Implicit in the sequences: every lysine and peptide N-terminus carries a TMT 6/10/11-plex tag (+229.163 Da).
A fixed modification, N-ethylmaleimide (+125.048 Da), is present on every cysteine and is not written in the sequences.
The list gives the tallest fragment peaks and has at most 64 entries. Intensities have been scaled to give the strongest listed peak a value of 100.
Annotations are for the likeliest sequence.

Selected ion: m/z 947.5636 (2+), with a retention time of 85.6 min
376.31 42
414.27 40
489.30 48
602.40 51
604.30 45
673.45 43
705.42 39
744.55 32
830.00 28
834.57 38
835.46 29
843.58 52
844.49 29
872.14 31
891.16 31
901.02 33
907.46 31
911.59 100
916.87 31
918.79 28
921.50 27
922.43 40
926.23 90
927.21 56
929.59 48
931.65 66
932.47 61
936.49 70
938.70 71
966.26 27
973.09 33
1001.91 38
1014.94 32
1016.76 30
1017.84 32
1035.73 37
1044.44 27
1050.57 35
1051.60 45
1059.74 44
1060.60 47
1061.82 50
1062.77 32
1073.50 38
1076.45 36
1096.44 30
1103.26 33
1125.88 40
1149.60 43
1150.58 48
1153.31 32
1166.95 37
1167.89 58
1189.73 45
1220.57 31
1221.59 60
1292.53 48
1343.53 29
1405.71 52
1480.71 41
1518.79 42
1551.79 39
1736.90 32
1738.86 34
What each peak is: 376.31 [y1], 414.27 [b2], 489.30 [y2], 602.40 [y3], 673.45 [y4], 705.42 [b4], 744.55 [y5], 834.57 [b5], 843.58 [y6], 844.49 [y6 isotope], 921.50 [b6], 1050.57 [b7], 1059.74 [y8], 1149.60 [b8], 1220.57 [b9]
Likeliest peptide: LAYQESEVAALLK picked at isotope +1
Estimated confidence: probable
Chemical formula: C81[13C]8H147N17[15N]2O25
Calculated mass: 1892.1025 Da
Intensity explained: 22%
Measured neutral mass: 1893.113 Da (M+1 peak)
Order not fixed by the main ion series: L1-A2, Y3-Q4

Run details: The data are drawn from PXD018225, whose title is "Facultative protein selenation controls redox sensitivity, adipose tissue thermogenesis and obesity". Source organism: Mus musculus. enzyme=trypsin. Mass spectrometer: LTQ Orbitrap Velos. Fragmentation method: CID. Fragment tolerance: 0.5 m/z.